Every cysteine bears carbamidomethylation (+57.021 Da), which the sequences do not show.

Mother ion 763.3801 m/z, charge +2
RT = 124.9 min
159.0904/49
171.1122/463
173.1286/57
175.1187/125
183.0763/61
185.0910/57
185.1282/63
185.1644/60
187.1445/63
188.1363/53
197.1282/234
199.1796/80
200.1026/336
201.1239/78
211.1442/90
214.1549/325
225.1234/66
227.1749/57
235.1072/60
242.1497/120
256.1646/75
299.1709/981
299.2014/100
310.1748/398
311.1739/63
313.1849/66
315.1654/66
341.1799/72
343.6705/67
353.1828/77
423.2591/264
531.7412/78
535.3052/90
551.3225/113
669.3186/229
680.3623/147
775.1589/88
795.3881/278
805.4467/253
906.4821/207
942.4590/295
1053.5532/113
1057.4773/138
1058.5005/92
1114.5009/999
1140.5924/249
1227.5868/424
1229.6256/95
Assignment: VAQLGDFDEQLYK
Estimated probability: 99%
Other candidates: none close
Molecular formula: C69H104N16O23 | Calculated mass: 1524.7460 Da | Precursor mass error: -0.2 ppm | Matched intensity: 65% | Cleavages seen: 10 of 12 | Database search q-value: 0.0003 | Residues whose order the peaks leave open: V1-A2, Y12-K13
Fragment matches: 1114.50 y9; 299.17 b3; 171.11 b2; 1227.59 y10; 310.17 y2; 200.10 internal-AQ; 214.15 internal-QL-CO; 942.46 y7; 795.39 y6; 423.26 y3; 669.32 y11-H2O^2; 680.36 y5; 1057.48 y8; 242.15 internal-QL; 551.32 y4; 313.18 internal-AQL

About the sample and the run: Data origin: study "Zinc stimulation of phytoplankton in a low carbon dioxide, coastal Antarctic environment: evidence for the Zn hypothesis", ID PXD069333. Shipboard incubation experiments with natural coastal Antarctic phytoplankton communities tested whether zinc, iron and vitamin B12 limit growth. Seawater was amended with iron, zinc, B12, combinations, or the iron chelator desferrioxamine B, and the biomass was analysed by metaproteomics to detect zinc and iron stress proteins. The proteins underwent trypsin digestion. Instrument of acquisition: Orbitrap Fusion.